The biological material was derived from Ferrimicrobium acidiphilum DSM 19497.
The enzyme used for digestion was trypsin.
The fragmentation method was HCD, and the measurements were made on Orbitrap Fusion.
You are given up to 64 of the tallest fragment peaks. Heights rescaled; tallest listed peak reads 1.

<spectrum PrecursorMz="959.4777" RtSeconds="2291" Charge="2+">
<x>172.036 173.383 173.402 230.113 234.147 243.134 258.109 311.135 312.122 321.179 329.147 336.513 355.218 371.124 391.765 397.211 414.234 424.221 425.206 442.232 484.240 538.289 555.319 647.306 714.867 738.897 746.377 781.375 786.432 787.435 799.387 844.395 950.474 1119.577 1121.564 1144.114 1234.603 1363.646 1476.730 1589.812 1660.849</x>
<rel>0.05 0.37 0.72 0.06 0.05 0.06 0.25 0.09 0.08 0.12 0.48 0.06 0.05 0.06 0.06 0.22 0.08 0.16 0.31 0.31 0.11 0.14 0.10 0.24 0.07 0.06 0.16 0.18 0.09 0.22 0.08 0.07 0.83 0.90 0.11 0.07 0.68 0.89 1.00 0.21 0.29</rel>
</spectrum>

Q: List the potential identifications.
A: {"QEAILEN(+0.98)PYIVYYSSK": "very strong"}

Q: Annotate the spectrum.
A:
1476.730 y12
1119.577 y9
1363.646 y11
950.474 p-H2O²⁺
1234.603 y10
329.147 b3
425.206 b4-NH3
442.232 b4
1660.849 y14
258.109 b2
647.306 y5
1589.812 y13
781.375 b7-H2O
746.377 y6
424.221 b4-H2O
538.289 b5-NH3
321.179 y3
484.240 y4
555.319 b5
311.135 b3-H2O
799.387 b7
414.234 a4
312.122 b3-NH3
243.134 int LE
230.113 a2
234.147 y2

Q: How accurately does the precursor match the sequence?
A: Calculation gives m/z 959.4777, hence an error of 0.0 ppm.

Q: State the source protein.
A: Chaperonin GroEL (groEL2, A0A0D8FX83), residues 209 to 224.

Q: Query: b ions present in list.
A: b2, b3, b4, b5 and b7.